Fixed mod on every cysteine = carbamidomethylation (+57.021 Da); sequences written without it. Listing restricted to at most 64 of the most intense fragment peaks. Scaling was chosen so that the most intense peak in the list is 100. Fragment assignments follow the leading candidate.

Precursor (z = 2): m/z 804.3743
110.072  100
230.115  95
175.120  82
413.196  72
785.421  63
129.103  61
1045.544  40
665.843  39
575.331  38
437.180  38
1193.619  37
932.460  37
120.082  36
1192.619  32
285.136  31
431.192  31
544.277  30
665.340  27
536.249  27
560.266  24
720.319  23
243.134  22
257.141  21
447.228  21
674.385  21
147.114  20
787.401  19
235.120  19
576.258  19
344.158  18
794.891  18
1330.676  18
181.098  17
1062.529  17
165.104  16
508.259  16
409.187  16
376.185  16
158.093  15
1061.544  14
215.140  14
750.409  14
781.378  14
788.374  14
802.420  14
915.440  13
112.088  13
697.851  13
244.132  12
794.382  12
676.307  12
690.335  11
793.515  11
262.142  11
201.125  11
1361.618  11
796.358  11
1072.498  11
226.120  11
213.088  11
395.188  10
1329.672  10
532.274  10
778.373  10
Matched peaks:
mz,ion
230.115,y2 +PN
344.158,y3 +N
1072.498,y10
437.180,b4
536.249,b5 +V
778.373,b7 +LE
213.088,y2-NH3
409.187,a4
110.072,imm(H)
Top hit: DSPHVLEGEGDKNPN
Probability correct: 60%
Neutral mass: 1606.734 Da

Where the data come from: Sampled organism(s): Candida albicans. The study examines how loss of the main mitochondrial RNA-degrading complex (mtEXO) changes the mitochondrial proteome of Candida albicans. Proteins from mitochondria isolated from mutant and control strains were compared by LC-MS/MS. Experimental condition: material: isolated mitochondria; extract: FASP trypsin digest. For digestion, trypsin was used. Acquired on LTQ Orbitrap Elite with HCD.